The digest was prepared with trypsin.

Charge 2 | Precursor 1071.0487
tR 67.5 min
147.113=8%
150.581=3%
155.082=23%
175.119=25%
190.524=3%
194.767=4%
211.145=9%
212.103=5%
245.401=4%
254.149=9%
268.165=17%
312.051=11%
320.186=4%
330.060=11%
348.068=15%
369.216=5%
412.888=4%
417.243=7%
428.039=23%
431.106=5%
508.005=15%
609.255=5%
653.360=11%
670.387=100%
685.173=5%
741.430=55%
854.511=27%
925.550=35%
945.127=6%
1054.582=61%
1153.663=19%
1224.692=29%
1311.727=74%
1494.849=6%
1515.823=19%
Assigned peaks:
y6	670.387
y13	1311.727
y10	1054.582
y7	741.430
y9	925.550
y12	1224.692
y8	854.511
y1	175.119
b2	155.082
y11	1153.663
y15	1515.823
b3	268.165
y6-NH3	653.360
PGV internal	254.149
PL internal	211.145
y3	417.243
b6-NH3	609.255
Rank 1: GPLENDGFSAVEAIAPGVIER
Assignment confidence: 99%
Modifications: none; Theoretical neutral mass: 2140.0800 Da; Matched intensity: 79%; Cleavages seen: 13 of 20; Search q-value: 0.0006; Residues whose order the peaks leave open: G1-P2, E4-D6, G7-F8, P16-V18, I19-E20